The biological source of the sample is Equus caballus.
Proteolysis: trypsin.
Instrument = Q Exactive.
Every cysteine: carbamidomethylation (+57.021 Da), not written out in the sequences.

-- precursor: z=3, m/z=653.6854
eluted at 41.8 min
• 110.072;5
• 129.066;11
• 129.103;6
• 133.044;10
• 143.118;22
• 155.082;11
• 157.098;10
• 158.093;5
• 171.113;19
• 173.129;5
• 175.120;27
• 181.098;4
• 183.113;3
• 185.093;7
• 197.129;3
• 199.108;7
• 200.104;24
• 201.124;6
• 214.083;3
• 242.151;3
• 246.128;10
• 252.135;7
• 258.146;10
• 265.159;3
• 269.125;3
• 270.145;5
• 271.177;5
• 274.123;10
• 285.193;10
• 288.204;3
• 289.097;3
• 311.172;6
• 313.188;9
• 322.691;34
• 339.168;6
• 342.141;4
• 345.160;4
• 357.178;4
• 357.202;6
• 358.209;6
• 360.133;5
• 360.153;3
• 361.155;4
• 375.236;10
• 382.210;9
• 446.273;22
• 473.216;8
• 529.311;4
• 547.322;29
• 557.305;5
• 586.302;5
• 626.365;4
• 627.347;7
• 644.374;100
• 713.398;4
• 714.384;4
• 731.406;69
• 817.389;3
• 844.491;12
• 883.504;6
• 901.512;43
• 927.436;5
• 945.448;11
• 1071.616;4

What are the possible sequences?
  AGALCLSSGAGLGLSPTASLR | 0.99

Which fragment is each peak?
b2 129.07
Imm-C(cam) 133.04
int GL-CO 143.12
int SP-CO 157.10
y1-NH3 158.09
int GL 171.11
int LS-CO 173.13
y1 175.12
int PT-H2O 181.10
int LS-H2O 183.11
int SP 185.09
int PT 199.11
b3 200.10
int LS 201.12
int GAL 242.15
int LC-CO 246.13
int PTA-H2O 252.14
int GLS 258.15
y5-H2O(2+) 265.16
int PTA 270.15
y2-NH3 271.18
int LC 274.12
a4 285.19
y2 288.20
b4 313.19
y6(2+) 322.69
int ALC 345.16
int SPTA 357.18
y7-H2O(2+) 357.20
y3-NH3 358.21
int CLS 361.16
y3 375.24
y4 446.27
b5 473.22
y5-H2O 529.31
y5 547.32
b6 586.30
y6-H2O 626.37
y6-NH3 627.35
y6 644.37
y7-H2O 713.40
y7-NH3 714.38
y7 731.41
b9 817.39
y8 844.49
y9-H2O 883.50
y9 901.51
b11-H2O 927.44
b11 945.45
y11 1071.62

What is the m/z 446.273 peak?
m/z 446.273 is y4: the last 4 residues (ASLR), charge 1+.

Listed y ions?
y1, y2, y3, y4, y5, y6, y7, y8, y9 and y11.